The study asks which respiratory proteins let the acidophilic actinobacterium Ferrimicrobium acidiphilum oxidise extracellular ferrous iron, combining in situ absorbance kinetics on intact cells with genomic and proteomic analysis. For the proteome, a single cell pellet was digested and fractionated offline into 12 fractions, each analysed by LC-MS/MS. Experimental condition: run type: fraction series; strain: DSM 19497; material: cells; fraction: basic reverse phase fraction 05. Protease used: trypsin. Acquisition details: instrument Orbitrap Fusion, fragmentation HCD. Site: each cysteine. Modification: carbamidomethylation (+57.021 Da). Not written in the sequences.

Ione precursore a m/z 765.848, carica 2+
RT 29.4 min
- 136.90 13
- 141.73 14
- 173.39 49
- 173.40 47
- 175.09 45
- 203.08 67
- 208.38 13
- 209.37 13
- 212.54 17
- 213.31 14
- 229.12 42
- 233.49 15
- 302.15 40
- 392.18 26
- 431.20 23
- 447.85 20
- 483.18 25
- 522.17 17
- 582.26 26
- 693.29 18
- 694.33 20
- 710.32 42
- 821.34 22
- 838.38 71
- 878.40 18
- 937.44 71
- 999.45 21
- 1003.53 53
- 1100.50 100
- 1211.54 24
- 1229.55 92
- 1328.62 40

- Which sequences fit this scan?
  AMVEYVQQVDHPD
Assignment confidence: 0.99

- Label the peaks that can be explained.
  {"1100.50": "y9", "1229.55": "y10", "937.44": "y8", "838.38": "y7", "203.08": "b2", "175.09": "a2", "710.32": "y6", "229.12": "internal VE", "302.15": "b3", "1328.62": "y11", "392.18": "internal VEY", "582.26": "y5", "483.18": "y4", "1211.54": "y10-H2O", "431.20": "b4", "821.34": "y7-NH3", "693.29": "y6-NH3"}